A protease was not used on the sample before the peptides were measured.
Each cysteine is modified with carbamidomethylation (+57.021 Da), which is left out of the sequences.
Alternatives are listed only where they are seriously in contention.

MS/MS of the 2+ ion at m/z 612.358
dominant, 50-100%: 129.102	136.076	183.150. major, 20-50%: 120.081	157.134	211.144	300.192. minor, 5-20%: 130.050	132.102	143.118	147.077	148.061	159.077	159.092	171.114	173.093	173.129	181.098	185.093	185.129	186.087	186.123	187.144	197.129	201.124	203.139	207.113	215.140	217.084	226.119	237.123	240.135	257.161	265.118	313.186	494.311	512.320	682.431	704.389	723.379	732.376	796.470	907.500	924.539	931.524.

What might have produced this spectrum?
ALQKAVANQPIA [99%]

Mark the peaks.
y_2 = 203.139; y_3 = 300.192; b_2 = 185.129; b_3 = 313.186; b_5 = 512.320; b_7 = 682.431; b_8 = 796.470; b_5-H2O = 494.311; b_9-NH3 = 907.500; a_2 = 157.134

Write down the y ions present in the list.
y2 and y3.

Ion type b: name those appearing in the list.
b2, b3, b5, b7 and b8.

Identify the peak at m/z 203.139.
For m/z 203.139, the assignment is y_2: the last 2 residues (IA), charge 1+.